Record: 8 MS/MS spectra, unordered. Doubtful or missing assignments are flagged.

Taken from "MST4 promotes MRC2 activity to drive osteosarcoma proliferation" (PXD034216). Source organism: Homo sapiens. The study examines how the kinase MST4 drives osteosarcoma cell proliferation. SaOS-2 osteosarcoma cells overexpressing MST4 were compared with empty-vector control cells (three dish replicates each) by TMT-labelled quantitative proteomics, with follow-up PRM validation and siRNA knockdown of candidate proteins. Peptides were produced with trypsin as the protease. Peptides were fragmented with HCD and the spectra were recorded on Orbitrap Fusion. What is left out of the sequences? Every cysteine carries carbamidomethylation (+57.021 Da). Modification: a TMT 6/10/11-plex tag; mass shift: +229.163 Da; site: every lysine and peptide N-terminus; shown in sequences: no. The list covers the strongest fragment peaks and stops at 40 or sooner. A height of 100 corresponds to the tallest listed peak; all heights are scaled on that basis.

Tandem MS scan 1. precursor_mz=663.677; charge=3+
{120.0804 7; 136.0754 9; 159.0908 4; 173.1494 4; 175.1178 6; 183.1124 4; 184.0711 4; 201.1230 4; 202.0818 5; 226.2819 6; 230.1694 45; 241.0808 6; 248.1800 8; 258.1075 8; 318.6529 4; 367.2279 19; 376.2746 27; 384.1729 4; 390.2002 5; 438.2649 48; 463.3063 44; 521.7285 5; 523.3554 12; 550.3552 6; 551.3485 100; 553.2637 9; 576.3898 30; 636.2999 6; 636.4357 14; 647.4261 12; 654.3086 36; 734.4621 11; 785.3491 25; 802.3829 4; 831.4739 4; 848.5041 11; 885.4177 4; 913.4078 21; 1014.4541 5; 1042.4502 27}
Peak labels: tag ion = 230.1694; y2 = 463.3063; b3 = 654.3086; y3 = 576.3898; y1 = 376.2746; b6 = 1042.4502; b4 = 785.3491; b5 = 913.4078; y4 = 647.4261; y6 = 848.5041; y5 = 734.4621; immonium Y = 136.0754; b2 = 553.2637; internal QE = 258.1075; b3-18 = 636.2999; a6 = 1014.4541; b1 = 390.2002; internal NS = 202.0818; internal LS-18 = 183.1124; a5 = 885.4177; y6-17 = 831.4739; internal LS = 201.1230; internal NS-18 = 184.0711
Putative peptide: CYTMQEVNSALSK (99%)
Organism: Homo sapiens

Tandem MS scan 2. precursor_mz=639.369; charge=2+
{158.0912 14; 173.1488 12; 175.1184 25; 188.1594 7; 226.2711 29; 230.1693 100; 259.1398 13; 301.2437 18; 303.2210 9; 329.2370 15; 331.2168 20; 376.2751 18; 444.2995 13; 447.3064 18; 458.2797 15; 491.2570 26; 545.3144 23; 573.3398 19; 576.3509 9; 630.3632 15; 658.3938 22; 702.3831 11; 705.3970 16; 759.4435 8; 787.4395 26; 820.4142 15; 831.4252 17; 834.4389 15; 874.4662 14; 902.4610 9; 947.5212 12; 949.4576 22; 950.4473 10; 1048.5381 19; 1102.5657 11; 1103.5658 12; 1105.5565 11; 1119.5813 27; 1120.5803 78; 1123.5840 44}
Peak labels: tag ion = 230.1693; b1 = 331.2168; b3 = 573.3398; y1 = 376.2751; y2 = 447.3064; b5 = 831.4252; y4 = 705.3970; prec-18(2+) = 630.3632; y5 = 834.4389; a6 = 874.4662; b2 = 444.2995; y6 = 947.5212; b4 = 702.3831; y3 = 576.3509; b6 = 902.4610; a1 = 303.2210
Putative peptide: TLEEEAK (99%)
Organism: Homo sapiens

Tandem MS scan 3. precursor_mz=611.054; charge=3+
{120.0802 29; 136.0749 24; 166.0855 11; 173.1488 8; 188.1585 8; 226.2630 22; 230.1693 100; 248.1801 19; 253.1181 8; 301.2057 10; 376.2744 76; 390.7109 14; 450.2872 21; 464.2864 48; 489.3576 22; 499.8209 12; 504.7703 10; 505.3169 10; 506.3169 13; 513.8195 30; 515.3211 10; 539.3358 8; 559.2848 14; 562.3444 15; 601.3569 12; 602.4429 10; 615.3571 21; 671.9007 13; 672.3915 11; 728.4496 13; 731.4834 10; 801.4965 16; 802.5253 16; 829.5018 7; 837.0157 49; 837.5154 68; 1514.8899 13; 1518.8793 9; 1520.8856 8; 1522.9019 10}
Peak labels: tag ion = 230.1693; y1 = 376.2744; y2 = 489.3576; b7(2+) = 615.3571; y5 = 802.5253; b3 = 559.2848; b9(2+) = 728.4496; b8(2+) = 671.9007; b5-18(2+) = 506.3169; b5(2+) = 515.3211; y4 = 731.4834; b1 = 301.2057; y3 = 602.4429
Putative peptide: AEELKAELLK (99%)
Organism: Homo sapiens

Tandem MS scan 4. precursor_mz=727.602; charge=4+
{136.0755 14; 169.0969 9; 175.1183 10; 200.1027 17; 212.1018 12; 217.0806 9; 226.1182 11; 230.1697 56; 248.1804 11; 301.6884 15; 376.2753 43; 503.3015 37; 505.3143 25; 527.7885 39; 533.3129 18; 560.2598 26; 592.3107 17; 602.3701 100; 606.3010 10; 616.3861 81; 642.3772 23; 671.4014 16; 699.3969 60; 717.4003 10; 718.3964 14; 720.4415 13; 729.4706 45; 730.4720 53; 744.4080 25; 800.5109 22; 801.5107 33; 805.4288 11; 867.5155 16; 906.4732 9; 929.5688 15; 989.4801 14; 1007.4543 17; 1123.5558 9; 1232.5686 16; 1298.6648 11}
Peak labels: tag ion = 230.1697; y4 = 560.2598; a3 = 505.3143; b5 = 744.4080; b3 = 533.3129; y9 = 1007.4543; y11 = 1232.5686; immonium Y = 136.0755; y1 = 175.1183
Putative peptide: TTTPNMNPAINYQPQSSSSVPCQR (90%)
Organism: Homo sapiens

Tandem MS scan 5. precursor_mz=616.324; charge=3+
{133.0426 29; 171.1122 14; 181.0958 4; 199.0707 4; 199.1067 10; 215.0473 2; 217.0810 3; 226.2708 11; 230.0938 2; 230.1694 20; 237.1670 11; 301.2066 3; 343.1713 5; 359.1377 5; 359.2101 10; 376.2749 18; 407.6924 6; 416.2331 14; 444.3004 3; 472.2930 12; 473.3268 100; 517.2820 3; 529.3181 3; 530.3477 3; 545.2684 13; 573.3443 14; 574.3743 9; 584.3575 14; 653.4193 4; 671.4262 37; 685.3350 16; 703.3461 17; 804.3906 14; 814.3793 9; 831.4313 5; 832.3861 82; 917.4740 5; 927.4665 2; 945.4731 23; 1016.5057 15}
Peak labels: y2 = 473.3268; b6 = 832.3861; y4 = 671.4262; immonium C(cam) = 133.0426; b7 = 945.4731; tag ion = 230.1694; y1 = 376.2749; b5 = 703.3461; b5-18 = 685.3350; b8 = 1016.5057; b2 = 416.2331; internal PT-28 = 171.1122; a6 = 804.3906; y2(2+) = 237.1670; internal PT = 199.1067; b6-18 = 814.3793; y3 = 574.3743; internal CPT = 359.1377; a7 = 917.4740; internal SE-18 = 199.0707; internal PT-18 = 181.0958; y4-18 = 653.4193; b1 = 301.2066; internal SE = 217.0810; a3 = 517.2820; b7-18 = 927.4665
Putative peptide: ADEASELACPTPK (99%)
Organism: Homo sapiens

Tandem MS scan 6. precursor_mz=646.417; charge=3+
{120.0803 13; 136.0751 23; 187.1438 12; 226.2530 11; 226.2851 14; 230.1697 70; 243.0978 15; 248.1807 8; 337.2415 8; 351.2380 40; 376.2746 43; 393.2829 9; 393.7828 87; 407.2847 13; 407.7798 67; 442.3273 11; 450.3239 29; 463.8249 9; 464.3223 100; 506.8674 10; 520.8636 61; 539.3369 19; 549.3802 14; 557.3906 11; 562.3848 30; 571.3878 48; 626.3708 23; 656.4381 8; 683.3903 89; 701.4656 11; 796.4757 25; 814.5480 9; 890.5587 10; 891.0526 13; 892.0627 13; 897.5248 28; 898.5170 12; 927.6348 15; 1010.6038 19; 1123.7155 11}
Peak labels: b4(2+) = 464.3223; y4 = 683.3903; tag ion = 230.1697; b3(2+) = 407.7798; b5(2+) = 520.8636; b6(2+) = 571.3878; y1 = 376.2746; b2(2+) = 351.2380; b6-18(2+) = 562.3848; y6 = 897.5248; y5 = 796.4757; immonium Y = 136.0751; y3 = 626.3708; y7 = 1010.6038; y2 = 539.3369; b4 = 927.6348; b2 = 701.4656; b3 = 814.5480; b8(2+) = 656.4381
Putative peptide: KNILLTIGSYK (99%)
Organism: Homo sapiens

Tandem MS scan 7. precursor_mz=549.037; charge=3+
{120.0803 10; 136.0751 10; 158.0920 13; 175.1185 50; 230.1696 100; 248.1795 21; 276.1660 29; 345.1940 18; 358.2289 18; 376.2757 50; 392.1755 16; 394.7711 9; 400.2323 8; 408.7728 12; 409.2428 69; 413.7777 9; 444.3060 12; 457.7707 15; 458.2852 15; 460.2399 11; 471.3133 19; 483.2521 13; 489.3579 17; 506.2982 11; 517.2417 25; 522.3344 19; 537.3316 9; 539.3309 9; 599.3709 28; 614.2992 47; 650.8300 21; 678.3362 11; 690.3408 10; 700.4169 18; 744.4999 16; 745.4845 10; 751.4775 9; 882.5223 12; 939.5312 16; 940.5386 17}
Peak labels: tag ion = 230.1696; y1 = 376.2757; b5(2+) = 522.3344; y2 = 489.3579; b3(2+) = 408.7728
Putative peptide: KQTVQLLK (80%); alternatively AGQLVKTIK (5%)

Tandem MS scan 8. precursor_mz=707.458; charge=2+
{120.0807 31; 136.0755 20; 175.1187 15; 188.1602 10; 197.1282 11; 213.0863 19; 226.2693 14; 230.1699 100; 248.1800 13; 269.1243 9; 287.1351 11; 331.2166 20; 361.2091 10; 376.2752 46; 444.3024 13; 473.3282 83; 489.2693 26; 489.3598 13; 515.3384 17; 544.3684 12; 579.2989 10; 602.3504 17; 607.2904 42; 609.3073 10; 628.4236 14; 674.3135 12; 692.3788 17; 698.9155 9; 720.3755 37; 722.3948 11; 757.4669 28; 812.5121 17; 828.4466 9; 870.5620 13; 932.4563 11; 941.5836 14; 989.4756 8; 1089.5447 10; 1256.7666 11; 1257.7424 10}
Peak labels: tag ion = 230.1699; y2 = 473.3282; y1 = 376.2752; b5 = 757.4669; b1 = 331.2166; b3 = 515.3384; b7 = 941.5836; b4 = 628.4236; b2 = 444.3024; y3 = 544.3684
Putative peptide: TLALELAPK (99%)
Organism: Homo sapiens